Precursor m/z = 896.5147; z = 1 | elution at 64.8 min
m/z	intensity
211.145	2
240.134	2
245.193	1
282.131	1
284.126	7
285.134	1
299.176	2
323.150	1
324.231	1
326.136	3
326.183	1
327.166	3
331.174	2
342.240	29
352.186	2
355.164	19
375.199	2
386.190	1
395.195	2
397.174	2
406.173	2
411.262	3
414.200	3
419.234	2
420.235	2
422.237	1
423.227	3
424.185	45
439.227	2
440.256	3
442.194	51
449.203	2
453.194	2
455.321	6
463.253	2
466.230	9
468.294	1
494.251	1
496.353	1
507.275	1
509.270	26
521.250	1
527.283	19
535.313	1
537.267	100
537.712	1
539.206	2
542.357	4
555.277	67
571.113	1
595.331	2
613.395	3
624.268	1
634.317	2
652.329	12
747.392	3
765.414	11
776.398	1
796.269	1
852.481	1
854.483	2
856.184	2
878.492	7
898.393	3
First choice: DPAASLPII
Conf.: almost certain
Formula: C41H69N9O13
Backbone bonds with an ion: 6 of 8
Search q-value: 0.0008
Protein: Centrosomal protein of 44 kDa (CEP44, Q9C0F1)
Position in protein: 35-43
Fragment annotation: 211.145 is int LP; 240.134 is int PAA; 245.193 is y_2; 284.126 is b_3; 285.134 is b_3 iso1; 324.231 is y_3-H2O; 327.166 is a_4; 342.240 is y_3; 355.164 is b_4; 411.262 is int SLPI; 414.200 is a_5; 424.185 is b_5-H2O; 440.256 is int PAASL; 442.194 is b_5; 455.321 is y_4; 527.283 is a_6; 537.267 is b_6-H2O; 542.357 is y_5; 555.277 is b_6; 613.395 is y_6; 634.317 is b_7-H2O; 652.329 is b_7; 747.392 is b_8-H2O; 765.414 is b_8; 878.492 is precursor-H2O

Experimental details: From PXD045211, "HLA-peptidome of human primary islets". The sample material stems from Homo sapiens. Islets lysed by bead beating in IGEPAL buffer; HLA-I complexes immunoprecipitated with W6/32 beads, peptides acid-eluted, 5 kDa filtered, C18 cleaned; nanoElute Aurora C18 60 min gradient on timsTOF SCP, DDA-PASEF. Experimental condition: material: pancreatic islets; clinical group: non-diabetic donor; treatment: none (untreated); extract: HLA class I-bound peptides (W6/32 immunoprecipitation). A protease was not used on the sample before the peptides were measured. MS/MS acquired on timsTOF SCP.